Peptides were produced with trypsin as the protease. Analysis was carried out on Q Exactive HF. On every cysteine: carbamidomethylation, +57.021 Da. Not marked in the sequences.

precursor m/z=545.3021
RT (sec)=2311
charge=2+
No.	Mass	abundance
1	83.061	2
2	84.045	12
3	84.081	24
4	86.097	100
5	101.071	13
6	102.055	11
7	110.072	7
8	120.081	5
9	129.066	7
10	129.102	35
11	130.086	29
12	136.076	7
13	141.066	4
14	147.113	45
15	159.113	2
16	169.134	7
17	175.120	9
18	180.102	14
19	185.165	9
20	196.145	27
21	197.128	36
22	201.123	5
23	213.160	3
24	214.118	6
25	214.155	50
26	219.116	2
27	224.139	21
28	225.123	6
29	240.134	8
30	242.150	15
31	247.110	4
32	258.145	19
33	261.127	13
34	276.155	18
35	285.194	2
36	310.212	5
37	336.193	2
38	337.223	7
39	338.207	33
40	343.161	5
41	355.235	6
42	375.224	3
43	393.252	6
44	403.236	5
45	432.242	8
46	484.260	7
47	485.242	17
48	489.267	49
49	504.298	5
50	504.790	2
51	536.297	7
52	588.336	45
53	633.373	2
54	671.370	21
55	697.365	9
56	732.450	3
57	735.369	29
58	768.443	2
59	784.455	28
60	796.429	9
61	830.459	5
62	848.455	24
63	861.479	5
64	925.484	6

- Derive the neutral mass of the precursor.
  Applying (m/z − 1.00728) × 2 yields 1088.590 Da.

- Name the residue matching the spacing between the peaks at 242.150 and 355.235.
  It works out to 113.085, which fits leucine or isoleucine (L/I) (residue mass 113.084).

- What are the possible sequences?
  QLLM[Oxidation]VGGVEK (confidence 99%)

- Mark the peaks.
  86.097 (immonium L/I), 214.155 (a2+), 489.267 (y5+), 588.336 (y6+), 147.113 (y1+), 129.102 (y1-H2O+), 338.207 (b3-NH3+), 130.086 (y1-NH3+), 735.369 (y7+), 784.455 (y8-CH4SO+), 848.455 (y8+), 84.081 (immonium K-NH3), 671.370 (y7-CH4SO+), 224.139 (b2-H2O+), 258.145 (y2-H2O+), 276.155 (y2+), 485.242 (b4-NH3+), 242.150 (b2+), 261.127 (int(LM[Oxidation])), 101.071 (a1+), 84.045 (immonium E-H2O), 102.055 (immonium E), 697.365 (b7-H2O+), 432.242 (y4+), 337.223 (b3-H2O+), 484.260 (b4-H2O+), 536.297 (precursor-H2O++), 225.123 (b2-NH3+), 214.118 (int(VGG)), 925.484 (b9-H2O+), 355.235 (b3+), 343.161 (int(GGVE)), 247.110 (int(M[Oxidation]V)), 375.224 (y3+), 219.116 (int(M[Oxidation]V-CO))

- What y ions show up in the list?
  y1, y2, y3, y4, y5, y6, y7 and y8.

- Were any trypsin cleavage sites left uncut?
  The peptide contains none.

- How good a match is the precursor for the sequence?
  Theory gives m/z 545.3023; the error is then -0.3 ppm.